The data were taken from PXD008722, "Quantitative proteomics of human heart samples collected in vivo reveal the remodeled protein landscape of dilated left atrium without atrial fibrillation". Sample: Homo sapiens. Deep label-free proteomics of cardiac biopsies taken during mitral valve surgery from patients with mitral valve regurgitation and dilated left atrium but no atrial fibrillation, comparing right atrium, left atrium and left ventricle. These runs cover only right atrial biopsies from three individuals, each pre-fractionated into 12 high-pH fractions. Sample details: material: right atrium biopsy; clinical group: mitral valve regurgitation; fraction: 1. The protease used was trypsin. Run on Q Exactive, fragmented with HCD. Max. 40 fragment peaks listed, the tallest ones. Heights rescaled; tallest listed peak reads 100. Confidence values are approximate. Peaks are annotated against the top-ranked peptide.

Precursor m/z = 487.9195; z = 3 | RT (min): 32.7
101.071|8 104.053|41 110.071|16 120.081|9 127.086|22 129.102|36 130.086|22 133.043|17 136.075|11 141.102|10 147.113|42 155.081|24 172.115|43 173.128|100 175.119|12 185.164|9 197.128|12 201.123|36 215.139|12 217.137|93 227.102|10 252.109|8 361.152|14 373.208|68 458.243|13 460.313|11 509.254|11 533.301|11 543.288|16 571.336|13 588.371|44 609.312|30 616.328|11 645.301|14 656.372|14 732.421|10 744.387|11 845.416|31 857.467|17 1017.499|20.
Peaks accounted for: 147.11 y1 +K, 373.21 y3 +PE, 616.33 y5 +KD, 744.39 y6 +Q, 857.47 y7 +L, 1017.50 y8 +C(cam), 509.25 y8++, 609.31 y10++ +SL, 129.10 y1-H2O, 130.09 y1-NH3, 217.14 a2, 361.15 SLC(cam) internal, 101.07 imm(Q), 104.05 imm(M), 133.04 imm(C(cam))
Proposed peptide: MISLC(cam)LQKDPEK
Certainty: 99%
Runners-up: none
Molecular formula: C62H108N16O20S2
Theoretical neutral mass: 1460.7367 Da
From protein: Serine/threonine-protein kinase OSR1 (OXSR1, O95747)
Position in protein: 267-278
Measured neutral mass: 1460.737 Da
Stretches of unproven order: M1-I2, S3-L4, K8-D9, P10-E11